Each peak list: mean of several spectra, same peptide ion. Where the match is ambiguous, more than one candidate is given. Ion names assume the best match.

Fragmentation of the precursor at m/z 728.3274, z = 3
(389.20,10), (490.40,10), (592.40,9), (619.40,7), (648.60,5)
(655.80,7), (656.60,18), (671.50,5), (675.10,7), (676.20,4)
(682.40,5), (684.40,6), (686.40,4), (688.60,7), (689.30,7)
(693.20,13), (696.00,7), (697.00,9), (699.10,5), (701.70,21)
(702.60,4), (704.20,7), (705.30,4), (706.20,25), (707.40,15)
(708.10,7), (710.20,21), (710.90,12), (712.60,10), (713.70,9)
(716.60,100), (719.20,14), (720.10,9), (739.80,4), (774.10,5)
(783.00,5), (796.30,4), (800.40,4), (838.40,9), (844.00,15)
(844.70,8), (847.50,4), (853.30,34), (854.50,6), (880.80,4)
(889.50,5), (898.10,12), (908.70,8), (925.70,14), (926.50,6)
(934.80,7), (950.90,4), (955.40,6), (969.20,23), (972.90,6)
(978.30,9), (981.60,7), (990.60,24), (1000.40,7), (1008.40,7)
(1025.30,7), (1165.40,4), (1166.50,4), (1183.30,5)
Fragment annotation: 389.20 -> y4 | 490.40 -> y5 | 619.40 -> y6 | 853.30 -> y8 | 1000.40 -> y9 | 796.30 -> y15^2+ | 978.30 -> y18^2+ | 1025.30 -> b9 | 847.50 -> b15^2+ | 898.10 -> b16^2+ | 990.60 -> b18^2+ | 844.00 -> y16-18^2+ | 1008.40 -> b9-17 | 838.40 -> b15-18^2+ | 592.40 -> b11^2+ or b5 | 706.20 -> y7 or b6
Best hit: NNSYLNDGFGTFFSETGQGK [0.99]
Modifications: none
Theoretical neutral mass: 2181.9603 Da
Residues whose order the peaks leave open: S3-L5, N6-F9, G10-T11, F13-S14, G17-Q18, G19-K20

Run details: Derived from Schizosaccharomyces pombe. Ions fragmented via CID. Fragments were measured at unit resolution, so match them within 0.5 m/z.